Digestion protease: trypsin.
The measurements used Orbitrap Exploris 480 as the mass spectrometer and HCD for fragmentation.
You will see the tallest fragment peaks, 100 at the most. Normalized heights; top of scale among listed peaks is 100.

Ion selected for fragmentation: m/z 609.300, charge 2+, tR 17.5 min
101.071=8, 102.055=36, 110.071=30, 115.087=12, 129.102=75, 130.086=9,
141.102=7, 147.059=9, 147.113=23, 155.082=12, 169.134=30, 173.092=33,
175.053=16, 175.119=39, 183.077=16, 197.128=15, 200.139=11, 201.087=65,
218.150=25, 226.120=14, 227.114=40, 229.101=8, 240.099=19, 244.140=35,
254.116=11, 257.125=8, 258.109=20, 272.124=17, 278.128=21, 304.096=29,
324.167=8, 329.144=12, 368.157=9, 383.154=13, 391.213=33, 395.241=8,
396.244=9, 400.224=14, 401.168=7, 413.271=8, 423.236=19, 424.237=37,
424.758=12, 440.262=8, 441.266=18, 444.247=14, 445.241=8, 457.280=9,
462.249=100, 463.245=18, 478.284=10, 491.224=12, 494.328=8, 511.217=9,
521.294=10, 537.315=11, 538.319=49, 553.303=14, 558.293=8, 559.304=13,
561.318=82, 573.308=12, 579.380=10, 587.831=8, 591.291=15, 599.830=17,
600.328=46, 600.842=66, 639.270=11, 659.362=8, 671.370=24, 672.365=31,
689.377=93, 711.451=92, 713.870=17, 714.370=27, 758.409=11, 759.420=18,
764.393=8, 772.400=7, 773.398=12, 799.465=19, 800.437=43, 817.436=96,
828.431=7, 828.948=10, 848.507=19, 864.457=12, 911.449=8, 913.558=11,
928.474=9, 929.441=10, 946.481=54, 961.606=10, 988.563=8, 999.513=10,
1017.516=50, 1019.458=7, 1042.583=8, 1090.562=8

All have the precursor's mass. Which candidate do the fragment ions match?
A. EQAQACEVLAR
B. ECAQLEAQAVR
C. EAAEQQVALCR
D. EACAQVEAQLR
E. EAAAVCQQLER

C: EAAEQQVALCR.

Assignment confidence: very high
Explained peaks:
immonium Q: 101.071
a1: 102.055
a2: 173.092
y1: 175.119
b2-H2O: 183.077
b2: 201.087
b3-H2O: 254.116
b3: 272.124
y2: 278.128
int(AEQ): 329.144
b4-H2O: 383.154
y3: 391.213
b4: 401.168
y4: 462.249
b5-H2O: 511.217
y5: 561.318
b6-H2O: 639.270
y6: 689.377
y7: 817.436
y8-H2O: 928.474
y8: 946.481
y9-H2O: 999.513
y9: 1017.516
Probably co-isolated: ACEIKLNPEAK (2+), giving y1 147.113, b2 175.053, y2 218.150, b3 304.096, y4 444.247, y5 558.293, y6 671.370, b7 772.400, y7 799.465